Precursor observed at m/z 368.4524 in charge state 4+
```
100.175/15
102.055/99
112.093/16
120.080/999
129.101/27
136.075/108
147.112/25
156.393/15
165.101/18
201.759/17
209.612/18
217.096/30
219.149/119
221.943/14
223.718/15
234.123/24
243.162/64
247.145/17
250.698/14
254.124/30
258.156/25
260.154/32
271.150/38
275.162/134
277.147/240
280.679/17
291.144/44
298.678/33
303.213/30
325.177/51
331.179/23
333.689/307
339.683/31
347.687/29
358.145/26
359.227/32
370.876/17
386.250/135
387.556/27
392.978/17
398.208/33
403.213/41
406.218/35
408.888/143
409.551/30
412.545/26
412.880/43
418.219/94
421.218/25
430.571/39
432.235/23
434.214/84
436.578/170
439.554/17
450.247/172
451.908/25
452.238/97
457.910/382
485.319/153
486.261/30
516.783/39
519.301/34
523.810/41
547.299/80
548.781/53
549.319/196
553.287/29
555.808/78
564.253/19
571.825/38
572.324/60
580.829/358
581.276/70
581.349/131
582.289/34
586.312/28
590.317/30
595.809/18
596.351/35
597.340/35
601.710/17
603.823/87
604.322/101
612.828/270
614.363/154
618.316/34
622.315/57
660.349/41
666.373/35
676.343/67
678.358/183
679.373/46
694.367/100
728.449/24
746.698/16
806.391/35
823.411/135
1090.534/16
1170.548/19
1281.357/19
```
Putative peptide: VFNRYLEVM[+15.9949]RK
Estimated probability: 99%
Mods: oxidation on M9
Calculated monoisotopic mass: 1469.7813 Da
Protein: Serine/threonine-protein phosphatase 2A activator (PTPA, Q15257)
Annotated peaks: 120.080 immonium F, 457.910 y10(3+), 580.829 y9-64(2+), 612.828 y9(2+), 549.319 y4, 678.358 y5, 450.247 y3, 614.363 y5-64, 485.319 y4-64, 408.888 y9(3+), 386.250 y3-64, 275.162 y4(2+), 219.149 a2, 136.075 immonium Y, 604.322 y9-17(2+), 102.055 immonium E, 418.219 internal-FNR, 603.823 y9-18(2+), 434.214 internal-NRY, 547.299 y8-17(2+), 555.808 y8(2+), 243.162 y4-64(2+), 403.213 internal-VM[+15.9949]R, 523.810 y8-64(2+), 660.349 y5-18, 271.150 internal-NR, 339.683 y5(2+), 303.213 y2, 129.101 y1-18, 147.112 y1, 432.235 y3-18, 370.876 y8(3+), 247.145 b2

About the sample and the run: The material is from Homo sapiens. Digestion enzyme: trypsin. How were the ions fragmented? By HCD.